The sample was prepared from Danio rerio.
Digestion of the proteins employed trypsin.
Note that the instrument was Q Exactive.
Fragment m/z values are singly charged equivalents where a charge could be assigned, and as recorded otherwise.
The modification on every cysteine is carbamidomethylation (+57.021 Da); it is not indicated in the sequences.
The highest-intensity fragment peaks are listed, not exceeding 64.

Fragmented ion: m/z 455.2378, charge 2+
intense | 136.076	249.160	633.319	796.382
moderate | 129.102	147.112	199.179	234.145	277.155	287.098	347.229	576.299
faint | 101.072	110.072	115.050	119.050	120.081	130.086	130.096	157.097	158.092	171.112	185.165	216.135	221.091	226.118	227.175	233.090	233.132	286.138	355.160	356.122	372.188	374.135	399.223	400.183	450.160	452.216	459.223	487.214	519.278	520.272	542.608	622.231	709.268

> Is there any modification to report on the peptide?
Nope.

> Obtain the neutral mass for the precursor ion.
M = (m/z − 1.00728) × 2 = 908.461 Da.

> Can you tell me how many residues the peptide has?
Its length is 9 residues.

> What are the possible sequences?
LYGGGDLSK 99%

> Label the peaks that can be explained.
y1 = 147.112; y2 = 234.145; y3 = 347.229; y5 = 519.278; y6 = 576.299; y7 = 633.319; y8 = 796.382; b2 = 277.155; y1-18 = 129.102; y1-17 = 130.086; y2-18 = 216.135; a2 = 249.160; int(GG) = 115.050; int(YG) = 221.091; int(GDL) = 286.138; int(GGGD) = 287.098; Y immonium = 136.076

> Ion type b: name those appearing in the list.
b2.

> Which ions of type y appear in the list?
y1, y2, y3, y5, y6, y7 and y8.